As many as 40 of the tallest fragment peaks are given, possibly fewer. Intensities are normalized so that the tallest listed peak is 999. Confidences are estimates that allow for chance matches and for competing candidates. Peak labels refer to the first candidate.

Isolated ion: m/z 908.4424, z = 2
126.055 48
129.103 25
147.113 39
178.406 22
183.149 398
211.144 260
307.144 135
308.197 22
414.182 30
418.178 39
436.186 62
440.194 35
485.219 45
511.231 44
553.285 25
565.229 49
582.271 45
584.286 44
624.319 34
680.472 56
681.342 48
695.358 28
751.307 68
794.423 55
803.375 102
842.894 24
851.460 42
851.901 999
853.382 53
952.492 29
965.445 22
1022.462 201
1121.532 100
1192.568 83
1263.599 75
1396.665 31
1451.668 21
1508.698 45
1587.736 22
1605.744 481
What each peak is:
- y1 +K, 147.113
- y2 +C[+57.0215], 307.144
- y3 +E, 436.186
- y4 +E, 565.229
- y5 +W, 751.307
- y7 +LT, 965.445
- y8 +G, 1022.462
- y9 +V, 1121.532
- y10 +A, 1192.568
- y11 +A, 1263.599
- y13 +GM, 1451.668
- y14 +G, 1508.698
- y15 +P, 1605.744
- y15^2, 803.375
- y16^2 +P, 851.901
- b2 +LP, 211.144
- b3 +P, 308.197
- b6 +GGM, 553.285
- b7 +A, 624.319
- b8 +A, 695.358
- b9 +V, 794.423
- y1-18, 129.103
- y3-18, 418.178
- y15-18, 1587.736
- y16-18^2, 842.894
- a2, 183.149
- internal PGGMA, 414.182
- internal PPGGM, 440.194
- internal PGGMAA, 485.219
- internal PPGGMA, 511.231
Proposed peptide: LPPGGMAAVGLTWEEC[+57.0215]K (confidence 99%)
Monoisotopic mass: 1814.8695 Da
Precursor error: +0.4 ppm
Bond coverage: 14 of 16
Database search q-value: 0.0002
Observed mass: 1814.870 Da

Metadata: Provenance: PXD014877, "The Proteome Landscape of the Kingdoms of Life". Sample details: organism: Gallus gallus; fraction: high-pH fraction 7. Digestion protease: trypsin. Acquisition: HCD on Q Exactive.